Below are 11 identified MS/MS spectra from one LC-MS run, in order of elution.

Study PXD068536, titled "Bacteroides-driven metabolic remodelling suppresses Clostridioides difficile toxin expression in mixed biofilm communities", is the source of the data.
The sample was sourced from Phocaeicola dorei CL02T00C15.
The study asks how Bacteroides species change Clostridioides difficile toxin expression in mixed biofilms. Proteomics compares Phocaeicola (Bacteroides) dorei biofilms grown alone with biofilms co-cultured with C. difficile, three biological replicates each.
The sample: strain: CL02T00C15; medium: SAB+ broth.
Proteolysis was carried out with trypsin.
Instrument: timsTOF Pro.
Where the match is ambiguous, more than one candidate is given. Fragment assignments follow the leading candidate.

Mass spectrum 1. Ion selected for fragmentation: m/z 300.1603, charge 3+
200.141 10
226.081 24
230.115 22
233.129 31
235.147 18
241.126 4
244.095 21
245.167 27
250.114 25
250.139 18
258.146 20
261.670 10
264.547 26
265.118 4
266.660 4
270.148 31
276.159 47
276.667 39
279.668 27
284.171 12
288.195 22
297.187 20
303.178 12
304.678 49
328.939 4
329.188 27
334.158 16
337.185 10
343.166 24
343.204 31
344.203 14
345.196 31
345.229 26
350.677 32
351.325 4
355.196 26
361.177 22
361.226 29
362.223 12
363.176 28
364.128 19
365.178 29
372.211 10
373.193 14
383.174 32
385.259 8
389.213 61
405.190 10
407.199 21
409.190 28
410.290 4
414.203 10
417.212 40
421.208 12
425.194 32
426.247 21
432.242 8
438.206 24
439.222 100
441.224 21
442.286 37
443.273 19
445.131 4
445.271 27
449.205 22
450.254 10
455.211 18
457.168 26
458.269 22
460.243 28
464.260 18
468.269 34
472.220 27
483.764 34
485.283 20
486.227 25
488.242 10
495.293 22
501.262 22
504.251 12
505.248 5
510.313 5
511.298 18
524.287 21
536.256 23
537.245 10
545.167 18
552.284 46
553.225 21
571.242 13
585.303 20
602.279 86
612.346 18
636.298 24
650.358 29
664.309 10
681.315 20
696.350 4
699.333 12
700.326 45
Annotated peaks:
m/z 276.159: y2 +EK
m/z 439.222: y3 +Y
m/z 602.279: y4 +Y
m/z 699.333: y5 +P
m/z 200.141: b2 +AK
m/z 297.187: b3 +P
m/z 258.146: y2-H2O
m/z 421.208: y3-H2O
m/z 681.315: y5-H2O
Top hit: AKPYYEK
Match confidence: highly likely, 85%
Precursor mass error: -0.6 ppm
Bond coverage: 4 of 6
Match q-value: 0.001
Order not shown by the fragments: A1-K2, E6-K7

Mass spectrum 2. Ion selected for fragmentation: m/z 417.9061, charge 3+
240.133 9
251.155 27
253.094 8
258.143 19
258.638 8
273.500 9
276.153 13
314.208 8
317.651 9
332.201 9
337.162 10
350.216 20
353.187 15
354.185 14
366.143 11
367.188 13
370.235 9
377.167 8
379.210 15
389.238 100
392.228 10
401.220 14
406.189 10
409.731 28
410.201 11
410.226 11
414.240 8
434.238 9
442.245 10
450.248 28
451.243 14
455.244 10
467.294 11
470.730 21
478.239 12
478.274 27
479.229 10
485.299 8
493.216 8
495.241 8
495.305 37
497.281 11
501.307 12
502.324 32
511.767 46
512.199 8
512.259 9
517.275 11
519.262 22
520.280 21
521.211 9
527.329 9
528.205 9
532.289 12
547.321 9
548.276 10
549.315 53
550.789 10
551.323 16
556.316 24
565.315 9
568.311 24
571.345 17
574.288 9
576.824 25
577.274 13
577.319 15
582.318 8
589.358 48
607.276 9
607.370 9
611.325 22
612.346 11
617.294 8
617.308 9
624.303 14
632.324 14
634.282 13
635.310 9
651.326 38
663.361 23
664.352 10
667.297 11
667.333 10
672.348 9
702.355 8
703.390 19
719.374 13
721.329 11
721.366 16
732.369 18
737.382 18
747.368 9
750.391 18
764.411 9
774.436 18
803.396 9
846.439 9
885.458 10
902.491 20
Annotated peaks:
m/z 276.153: y2 +EK
m/z 389.238: y3 +I
m/z 502.324: y4 +L
m/z 589.358: y5 +S
m/z 703.390: y6 +N
m/z 774.436: y7 +A
m/z 902.491: y8 +Q
m/z 520.280: y9 2+ +H
m/z 576.824: y10 2+ +I
m/z 350.216: b3 +VIH
m/z 478.274: b4 +Q
m/z 549.315: b5 +A
m/z 663.361: b6 +N
m/z 750.391: b7 +S
m/z 258.143: y2-H2O
m/z 485.299: y4-NH3
m/z 571.345: y5-H2O
m/z 379.210: y7-NH3 2+
m/z 885.458: y8-NH3
m/z 511.767: y9-NH3 2+
m/z 568.311: y10-NH3 2+
m/z 532.289: b5-NH3
m/z 732.369: b7-H2O
m/z 367.188: b7-NH3 2+
m/z 846.439: b8-NH3
m/z 314.208: int. SLI
m/z 337.162: int. HQA
m/z 450.248: int. IHQA
Top hit: VIHQANSLIEK
Match confidence: almost certain, 99%
Precursor mass error: -1.4 ppm
Bond coverage: 9 of 10
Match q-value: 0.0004
Order not shown by the fragments: E10-K11

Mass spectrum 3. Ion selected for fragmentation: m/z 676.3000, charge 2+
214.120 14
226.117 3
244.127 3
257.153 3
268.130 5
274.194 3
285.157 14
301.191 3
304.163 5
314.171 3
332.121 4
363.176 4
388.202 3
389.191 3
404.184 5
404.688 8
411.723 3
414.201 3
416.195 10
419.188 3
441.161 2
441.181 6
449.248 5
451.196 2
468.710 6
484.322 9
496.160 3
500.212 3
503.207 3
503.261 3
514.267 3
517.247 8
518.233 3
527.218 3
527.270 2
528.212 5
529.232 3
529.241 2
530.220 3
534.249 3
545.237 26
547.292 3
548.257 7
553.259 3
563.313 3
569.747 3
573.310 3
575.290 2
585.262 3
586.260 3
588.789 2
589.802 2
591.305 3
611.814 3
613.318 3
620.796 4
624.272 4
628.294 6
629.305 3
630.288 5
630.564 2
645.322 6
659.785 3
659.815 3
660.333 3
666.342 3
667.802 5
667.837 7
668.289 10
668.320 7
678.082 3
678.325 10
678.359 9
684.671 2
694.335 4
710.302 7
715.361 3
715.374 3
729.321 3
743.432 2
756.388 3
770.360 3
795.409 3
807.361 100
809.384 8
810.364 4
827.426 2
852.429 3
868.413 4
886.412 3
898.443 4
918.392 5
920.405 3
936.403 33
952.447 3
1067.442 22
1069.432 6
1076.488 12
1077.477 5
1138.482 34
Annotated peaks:
m/z 304.163: y2 +ER
m/z 419.188: y3 +D
m/z 710.302: y5 +YQ
m/z 807.361: y6 +P
m/z 404.184: y6 2+
m/z 936.403: y7 +E
m/z 468.710: y7 2+
m/z 1067.442: y8 +M
m/z 1138.482: y9 +A
m/z 569.747: y9 2+
m/z 214.120: b2 +NV
m/z 285.157: b3 +A
m/z 416.195: b4 +M
m/z 545.237: b5 +E
m/z 529.241: y4-H2O
m/z 530.220: y4-NH3
m/z 918.392: y7-H2O
m/z 268.130: b3-NH3
m/z 528.212: b5-NH3
m/z 624.272: b6-H2O
m/z 388.202: a4
m/z 517.247: a5
Top hit: NVAMEPYQDER
Match confidence: almost certain, 99%
Precursor mass error: -1.5 ppm
Bond coverage: 7 of 10
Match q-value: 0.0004
Order not shown by the fragments: N1-V2, Y7-Q8, E10-R11

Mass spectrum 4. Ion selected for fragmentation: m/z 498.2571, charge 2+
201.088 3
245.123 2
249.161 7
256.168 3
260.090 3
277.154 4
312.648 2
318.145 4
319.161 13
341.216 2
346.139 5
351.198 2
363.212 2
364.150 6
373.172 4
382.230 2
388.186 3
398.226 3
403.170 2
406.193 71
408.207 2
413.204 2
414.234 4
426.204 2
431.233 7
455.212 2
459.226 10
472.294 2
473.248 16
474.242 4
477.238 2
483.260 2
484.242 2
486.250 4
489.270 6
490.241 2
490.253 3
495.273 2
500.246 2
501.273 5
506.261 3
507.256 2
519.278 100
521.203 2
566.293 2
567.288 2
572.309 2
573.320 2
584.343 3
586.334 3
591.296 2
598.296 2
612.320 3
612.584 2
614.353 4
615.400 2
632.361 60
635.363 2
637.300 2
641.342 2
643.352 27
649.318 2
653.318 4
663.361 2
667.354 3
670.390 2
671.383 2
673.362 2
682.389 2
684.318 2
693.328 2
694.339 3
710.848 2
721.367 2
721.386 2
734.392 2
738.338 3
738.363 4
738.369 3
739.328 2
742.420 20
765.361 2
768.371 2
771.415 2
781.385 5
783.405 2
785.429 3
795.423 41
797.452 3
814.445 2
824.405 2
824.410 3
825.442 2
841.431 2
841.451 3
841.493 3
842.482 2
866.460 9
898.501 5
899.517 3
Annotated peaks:
m/z 319.161: y3 +GDK
m/z 406.193: y4 +S
m/z 519.278: y5 +L
m/z 632.361: y6 +I
m/z 795.423: y7 +Y
m/z 866.460: y8 +A
m/z 201.088: b2 +EA
m/z 364.150: b3 +Y
m/z 477.238: b4 +I
m/z 388.186: y4-H2O
m/z 614.353: y6-H2O
m/z 346.139: b3-H2O
m/z 459.226: b4-H2O
m/z 572.309: b5-H2O
m/z 249.161: int. YI-CO
m/z 260.090: int. SGD
m/z 277.154: int. YI
m/z 373.172: int. LSGD
Top hit: EAYILSGDK
Match confidence: almost certain, 99%
Precursor mass error: +2.5 ppm
Bond coverage: 6 of 8
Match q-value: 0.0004
Taxon: Phocaeicola dorei
Order not shown by the fragments: G7-K9

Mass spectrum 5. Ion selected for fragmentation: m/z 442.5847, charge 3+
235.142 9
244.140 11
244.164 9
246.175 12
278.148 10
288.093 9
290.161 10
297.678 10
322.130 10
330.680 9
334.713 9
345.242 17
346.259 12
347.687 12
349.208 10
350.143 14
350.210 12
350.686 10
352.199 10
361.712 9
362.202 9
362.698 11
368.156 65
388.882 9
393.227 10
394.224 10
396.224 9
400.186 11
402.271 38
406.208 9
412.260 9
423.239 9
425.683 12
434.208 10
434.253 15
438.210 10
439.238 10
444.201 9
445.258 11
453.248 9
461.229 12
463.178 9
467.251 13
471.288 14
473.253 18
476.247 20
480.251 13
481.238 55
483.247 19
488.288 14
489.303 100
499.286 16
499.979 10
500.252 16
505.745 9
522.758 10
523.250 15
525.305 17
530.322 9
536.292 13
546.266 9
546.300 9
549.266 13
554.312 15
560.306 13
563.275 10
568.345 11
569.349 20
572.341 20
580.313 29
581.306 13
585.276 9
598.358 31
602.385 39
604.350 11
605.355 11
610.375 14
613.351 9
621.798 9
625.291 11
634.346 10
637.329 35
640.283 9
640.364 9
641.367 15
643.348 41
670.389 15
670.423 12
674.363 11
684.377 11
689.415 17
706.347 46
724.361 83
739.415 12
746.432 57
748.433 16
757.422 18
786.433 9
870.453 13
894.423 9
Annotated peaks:
m/z 402.271: y4
m/z 489.303: y5 +S
m/z 602.385: y6 +I
m/z 689.415: y7 +S
m/z 746.432: y8 +G
m/z 368.156: b3 +TEH
m/z 481.238: b4 +I
m/z 580.313: b5 +V
m/z 637.329: b6 +G
m/z 724.361: b7 +S
m/z 471.288: y5-H2O
m/z 350.143: b3-H2O
m/z 706.347: b7-H2O
m/z 453.248: a4
Top hit: TEHIVGSISGVVK
Match confidence: almost certain, 99%
Precursor mass error: -2.1 ppm
Bond coverage: 7 of 12
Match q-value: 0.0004
Taxon: Phocaeicola dorei
Order not shown by the fragments: T1-H3, G10-K13

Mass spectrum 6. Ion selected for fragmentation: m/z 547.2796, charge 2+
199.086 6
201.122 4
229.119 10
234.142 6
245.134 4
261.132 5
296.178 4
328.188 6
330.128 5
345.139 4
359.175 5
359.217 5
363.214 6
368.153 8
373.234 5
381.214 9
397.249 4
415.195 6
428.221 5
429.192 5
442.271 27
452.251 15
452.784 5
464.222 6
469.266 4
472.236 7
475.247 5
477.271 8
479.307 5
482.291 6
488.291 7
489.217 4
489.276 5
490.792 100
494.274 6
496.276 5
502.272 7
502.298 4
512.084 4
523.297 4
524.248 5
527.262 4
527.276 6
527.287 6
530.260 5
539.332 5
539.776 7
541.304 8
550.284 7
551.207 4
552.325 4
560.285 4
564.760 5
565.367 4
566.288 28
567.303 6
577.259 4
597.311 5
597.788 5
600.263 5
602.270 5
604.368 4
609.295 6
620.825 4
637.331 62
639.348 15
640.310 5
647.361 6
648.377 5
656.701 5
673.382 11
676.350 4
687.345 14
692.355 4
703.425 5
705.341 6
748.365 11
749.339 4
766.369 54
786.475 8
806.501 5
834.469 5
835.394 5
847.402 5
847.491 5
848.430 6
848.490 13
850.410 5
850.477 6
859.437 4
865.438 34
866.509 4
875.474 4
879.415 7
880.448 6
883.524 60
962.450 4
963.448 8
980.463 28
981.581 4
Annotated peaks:
m/z 234.142: y2 +SK
m/z 381.214: y3 +F
m/z 452.251: y4 +A
m/z 566.288: y5 +N
m/z 637.331: y6 +A
m/z 766.369: y7 +E
m/z 865.438: y8 +V
m/z 980.463: y9 +D
m/z 229.119: b2 +LD
m/z 328.188: b3 +V
m/z 748.365: y7-H2O
m/z 749.339: y7-NH3
m/z 848.430: y8-NH3
m/z 962.450: y9-H2O
m/z 963.448: y9-NH3
m/z 201.122: a2
Top hit: LDVEANAFSK
Match confidence: almost certain, 99%
Precursor mass error: -0.4 ppm
Bond coverage: 8 of 9
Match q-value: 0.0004
Taxon: Phocaeicola dorei
Order not shown by the fragments: S9-K10

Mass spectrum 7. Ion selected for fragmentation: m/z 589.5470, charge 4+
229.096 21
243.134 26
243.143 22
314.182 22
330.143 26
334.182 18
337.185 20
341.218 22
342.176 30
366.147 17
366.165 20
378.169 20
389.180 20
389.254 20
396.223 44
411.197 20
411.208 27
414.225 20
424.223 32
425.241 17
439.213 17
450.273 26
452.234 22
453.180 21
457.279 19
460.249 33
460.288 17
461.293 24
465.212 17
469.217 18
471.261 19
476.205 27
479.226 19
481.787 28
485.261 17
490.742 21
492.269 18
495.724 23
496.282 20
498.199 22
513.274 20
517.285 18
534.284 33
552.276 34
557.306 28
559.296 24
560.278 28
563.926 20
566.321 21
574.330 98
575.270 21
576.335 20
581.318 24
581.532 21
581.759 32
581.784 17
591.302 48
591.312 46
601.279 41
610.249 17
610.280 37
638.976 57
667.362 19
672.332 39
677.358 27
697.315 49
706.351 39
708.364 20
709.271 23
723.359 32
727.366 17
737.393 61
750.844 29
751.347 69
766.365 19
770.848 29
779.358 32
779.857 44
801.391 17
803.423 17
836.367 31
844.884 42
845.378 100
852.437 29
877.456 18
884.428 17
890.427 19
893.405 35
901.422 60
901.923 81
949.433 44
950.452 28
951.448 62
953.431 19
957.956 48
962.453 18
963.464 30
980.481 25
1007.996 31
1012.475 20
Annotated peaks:
m/z 389.254: y3 +NKK
m/z 460.288: y4 +A
m/z 574.330: y5 +N
m/z 737.393: y6 +Y
m/z 980.481: y8 +EN
m/z 490.742: y8 2+
m/z 750.844: y13 2+
m/z 779.358: y14 2+ +G
m/z 844.884: y15 2+ +M
m/z 901.422: y16 2+ +L
m/z 601.279: y16 3+
m/z 957.956: y17 2+ +L
m/z 638.976: y17 3+
m/z 229.096: b2 +NN
m/z 342.176: b3 +I
m/z 557.306: y5-NH3
m/z 962.453: y8-H2O
m/z 963.464: y8-NH3
m/z 770.848: y14-NH3 2+
m/z 836.367: y15-NH3 2+
m/z 949.433: y17-NH3 2+
m/z 424.223: b4-NH3
m/z 314.182: a3
m/z 439.213: int. LMGH
m/z 779.857: y14 2+ isotope
m/z 901.923: y16 2+ isotope
Top hit: NNIVLLMGHGNPDENYNANKK
Match confidence: almost certain, 99%
Precursor mass error: +6.4 ppm
Bond coverage: 12 of 20
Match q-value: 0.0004
Order not shown by the fragments: H9-D13, E14-N15, N19-K21

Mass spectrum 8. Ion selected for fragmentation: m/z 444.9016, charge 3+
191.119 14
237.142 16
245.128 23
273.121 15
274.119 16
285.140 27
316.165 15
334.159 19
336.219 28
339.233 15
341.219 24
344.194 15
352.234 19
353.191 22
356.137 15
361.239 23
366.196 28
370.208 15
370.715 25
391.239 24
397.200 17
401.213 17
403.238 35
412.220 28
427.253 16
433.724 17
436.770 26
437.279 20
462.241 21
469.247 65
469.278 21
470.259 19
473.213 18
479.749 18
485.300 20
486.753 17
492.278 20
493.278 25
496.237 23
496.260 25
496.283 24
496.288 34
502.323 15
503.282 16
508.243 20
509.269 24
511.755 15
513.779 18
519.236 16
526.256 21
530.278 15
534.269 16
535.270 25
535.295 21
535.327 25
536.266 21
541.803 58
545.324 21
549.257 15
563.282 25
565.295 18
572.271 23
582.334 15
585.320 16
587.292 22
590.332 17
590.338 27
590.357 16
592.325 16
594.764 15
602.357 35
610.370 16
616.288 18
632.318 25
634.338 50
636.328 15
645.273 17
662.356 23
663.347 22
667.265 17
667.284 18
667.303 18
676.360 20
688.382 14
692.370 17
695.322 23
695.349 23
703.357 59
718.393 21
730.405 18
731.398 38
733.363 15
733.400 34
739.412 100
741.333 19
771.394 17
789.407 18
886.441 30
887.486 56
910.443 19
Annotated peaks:
m/z 503.282: y4
m/z 602.357: y5 +V
m/z 739.412: y6 +H
m/z 370.208: y6 2+
m/z 493.278: y8 2+ +VF
m/z 541.803: y9 2+ +P
m/z 585.320: y10 2+ +S
Top hit: YSPVFHVDQIK
Match confidence: highly likely, 90%
Precursor mass error: -3.3 ppm
Bond coverage: 6 of 10
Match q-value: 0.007
Order not shown by the fragments: V4-F5, D8-K11

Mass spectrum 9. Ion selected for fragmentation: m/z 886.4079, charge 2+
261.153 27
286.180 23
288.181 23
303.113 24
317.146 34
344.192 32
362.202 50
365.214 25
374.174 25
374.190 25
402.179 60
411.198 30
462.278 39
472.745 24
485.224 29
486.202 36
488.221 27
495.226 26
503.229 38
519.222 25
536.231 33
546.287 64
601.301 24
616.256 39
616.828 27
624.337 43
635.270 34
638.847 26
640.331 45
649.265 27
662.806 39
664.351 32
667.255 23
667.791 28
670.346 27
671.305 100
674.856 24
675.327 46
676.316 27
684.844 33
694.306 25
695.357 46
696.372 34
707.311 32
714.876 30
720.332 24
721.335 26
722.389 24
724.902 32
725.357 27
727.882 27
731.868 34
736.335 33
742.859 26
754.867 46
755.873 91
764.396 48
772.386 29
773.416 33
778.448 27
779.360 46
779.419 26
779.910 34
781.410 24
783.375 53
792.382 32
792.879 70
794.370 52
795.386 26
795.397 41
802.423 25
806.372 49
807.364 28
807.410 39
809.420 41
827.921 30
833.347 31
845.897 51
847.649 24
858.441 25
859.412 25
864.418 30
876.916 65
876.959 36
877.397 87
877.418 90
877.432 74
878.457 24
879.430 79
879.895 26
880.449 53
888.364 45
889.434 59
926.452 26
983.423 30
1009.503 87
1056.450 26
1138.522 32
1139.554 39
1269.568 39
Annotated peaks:
m/z 362.202: y3 +QSK
m/z 624.337: y5 +YV
m/z 809.420: y7 +NA
m/z 880.449: y8 +A
m/z 1009.503: y9 +E
m/z 1138.522: y10 +E
m/z 1269.568: y11 +M
m/z 792.382: y14 2+ +NVT
m/z 303.113: b3 +GMN
m/z 402.179: b4 +V
m/z 503.229: b5 +T
m/z 344.192: y3-H2O
m/z 783.375: y14-H2O 2+
m/z 485.224: b5-H2O
m/z 486.202: b5-NH3
m/z 616.256: b6-H2O
m/z 877.397: precursor-H2O 2+
Top hit: GMNVTMEEANAYVQSK
Match confidence: almost certain, 99%
Precursor mass error: +5.4 ppm
Bond coverage: 10 of 15
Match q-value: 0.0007
Order not shown by the fragments: G1-M2, N10-A11, Y12-V13, Q14-K16

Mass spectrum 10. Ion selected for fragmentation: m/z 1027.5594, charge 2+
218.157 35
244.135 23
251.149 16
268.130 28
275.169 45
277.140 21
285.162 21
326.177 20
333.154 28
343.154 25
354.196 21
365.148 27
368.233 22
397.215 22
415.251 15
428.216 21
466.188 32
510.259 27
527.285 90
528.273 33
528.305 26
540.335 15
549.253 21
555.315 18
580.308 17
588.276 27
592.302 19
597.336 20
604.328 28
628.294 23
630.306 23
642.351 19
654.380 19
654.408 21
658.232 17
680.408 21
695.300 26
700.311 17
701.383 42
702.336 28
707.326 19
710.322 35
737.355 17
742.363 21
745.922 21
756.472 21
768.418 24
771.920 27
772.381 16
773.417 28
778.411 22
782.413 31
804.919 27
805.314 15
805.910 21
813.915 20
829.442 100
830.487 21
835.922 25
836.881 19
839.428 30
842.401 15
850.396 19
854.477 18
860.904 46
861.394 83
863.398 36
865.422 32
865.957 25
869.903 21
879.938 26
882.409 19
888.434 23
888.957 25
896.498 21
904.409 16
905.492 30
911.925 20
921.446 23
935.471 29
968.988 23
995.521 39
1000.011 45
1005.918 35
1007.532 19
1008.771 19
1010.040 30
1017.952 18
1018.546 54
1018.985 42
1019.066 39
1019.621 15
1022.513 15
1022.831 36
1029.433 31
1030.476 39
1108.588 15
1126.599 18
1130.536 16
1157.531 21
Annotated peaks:
m/z 275.169: y3 +GAK
m/z 604.328: y6 +TVE
m/z 701.383: y7 +P
m/z 829.442: y9 +GA
m/z 540.335: b5
m/z 654.380: b6 +N
m/z 768.418: b7 +N
m/z 1126.599: b11
m/z 1007.532: b10-H2O
m/z 1108.588: b11-H2O
m/z 1018.546: precursor-H2O 2+
Top hit: VLLVDNNGTVTVGAPTVEGAK
Match confidence: highly likely, 90%
Precursor mass error: -0.6 ppm
Bond coverage: 8 of 20
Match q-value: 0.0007
Taxon: Phocaeicola dorei
Order not shown by the fragments: V1-D5, G8-T11, G13-A14, T16-E18, G19-K21

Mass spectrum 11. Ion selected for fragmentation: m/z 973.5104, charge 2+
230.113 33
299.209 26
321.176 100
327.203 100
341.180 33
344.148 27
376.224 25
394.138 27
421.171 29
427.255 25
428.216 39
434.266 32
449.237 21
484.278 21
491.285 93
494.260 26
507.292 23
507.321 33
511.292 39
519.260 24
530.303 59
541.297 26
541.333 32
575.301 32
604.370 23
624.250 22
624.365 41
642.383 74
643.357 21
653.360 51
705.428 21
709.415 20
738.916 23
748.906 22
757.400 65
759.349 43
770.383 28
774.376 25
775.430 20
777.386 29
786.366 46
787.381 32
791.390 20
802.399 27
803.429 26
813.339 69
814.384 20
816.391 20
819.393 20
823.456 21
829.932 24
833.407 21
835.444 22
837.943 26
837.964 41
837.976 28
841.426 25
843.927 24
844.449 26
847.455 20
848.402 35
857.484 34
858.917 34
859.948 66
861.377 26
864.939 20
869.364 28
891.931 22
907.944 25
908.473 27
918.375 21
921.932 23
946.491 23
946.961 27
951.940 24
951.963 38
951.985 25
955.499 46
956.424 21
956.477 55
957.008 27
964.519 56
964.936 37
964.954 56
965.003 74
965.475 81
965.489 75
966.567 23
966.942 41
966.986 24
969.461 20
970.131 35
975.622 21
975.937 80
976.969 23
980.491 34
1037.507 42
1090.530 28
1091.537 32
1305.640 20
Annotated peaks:
m/z 321.176: y3 +SSK
m/z 434.266: y4 +I
m/z 491.285: y5 +G
m/z 604.370: y6 +L
m/z 847.455: y8 +NE
m/z 1090.530: y10 +DQ
m/z 859.948: y16 2+
m/z 327.203: b3 +NLV
m/z 642.383: b6 +TTL
m/z 757.400: b7 +D
m/z 511.292: b5-H2O
m/z 624.365: b6-H2O
m/z 299.209: a3
m/z 964.519: precursor-H2O 2+
m/z 965.003: precursor-NH3 2+
m/z 1091.537: y10 isotope
Top hit: NLVTTLDVDQNELGISSK
Match confidence: almost certain, 99%
Precursor mass error: +3.0 ppm
Bond coverage: 10 of 17
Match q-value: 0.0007
Order not shown by the fragments: N1-L2, T4-L6, D9-Q10, N11-E12, S16-K18